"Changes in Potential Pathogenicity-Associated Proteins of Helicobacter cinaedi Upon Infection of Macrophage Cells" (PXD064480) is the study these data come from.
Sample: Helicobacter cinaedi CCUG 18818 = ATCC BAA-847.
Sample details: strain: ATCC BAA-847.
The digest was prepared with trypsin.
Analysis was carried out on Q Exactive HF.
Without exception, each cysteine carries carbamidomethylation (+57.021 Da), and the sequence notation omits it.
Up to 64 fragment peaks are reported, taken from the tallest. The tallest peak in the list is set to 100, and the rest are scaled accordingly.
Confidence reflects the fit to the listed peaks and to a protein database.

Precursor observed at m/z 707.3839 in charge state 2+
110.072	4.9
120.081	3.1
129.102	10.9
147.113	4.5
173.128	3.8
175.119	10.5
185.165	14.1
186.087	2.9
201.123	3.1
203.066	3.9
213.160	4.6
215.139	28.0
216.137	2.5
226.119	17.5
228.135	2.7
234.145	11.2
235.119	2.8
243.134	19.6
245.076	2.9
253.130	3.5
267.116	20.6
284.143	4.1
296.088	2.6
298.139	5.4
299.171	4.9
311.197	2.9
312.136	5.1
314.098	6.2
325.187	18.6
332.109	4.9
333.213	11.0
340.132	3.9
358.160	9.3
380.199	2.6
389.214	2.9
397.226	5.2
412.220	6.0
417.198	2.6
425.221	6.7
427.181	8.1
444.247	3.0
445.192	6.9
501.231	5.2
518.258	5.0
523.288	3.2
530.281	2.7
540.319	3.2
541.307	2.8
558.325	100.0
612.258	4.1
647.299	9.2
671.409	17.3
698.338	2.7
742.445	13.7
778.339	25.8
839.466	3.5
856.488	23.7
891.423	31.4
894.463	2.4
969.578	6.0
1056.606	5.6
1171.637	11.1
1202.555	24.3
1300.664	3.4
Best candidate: IEDSLNALPQVSK [99%]
PTMs: none
Calculated mass: 1412.7511 Da
Precursor mass error: +1.5 ppm
Explained intensity: 63%
Peak assignments: y1-H2O at 129.102, y1 at 147.113, internal-SL-CO at 173.128, internal-NA at 186.087, internal-SL at 201.123, internal-DS at 203.066, a2 at 215.139, y2-H2O at 216.137, internal-PQ at 226.119, internal-LN at 228.135, y2 at 234.145, b2 at 243.134, internal-ED at 245.076, internal-LNA at 299.171, internal-EDS-H2O at 314.098, internal-PQV at 325.187, internal-EDS at 332.109, y3 at 333.213, b3 at 358.160, internal-PQVS at 412.220, a4 at 417.198, b4-H2O at 427.181, y4-NH3 at 444.247, b4 at 445.192, y5-H2O at 540.319, y5 at 558.325, y6 at 671.409, y7 at 742.445, y8-NH3 at 839.466, y8 at 856.488, y9 at 969.578, y10 at 1056.606, y11 at 1171.637, y12 at 1300.664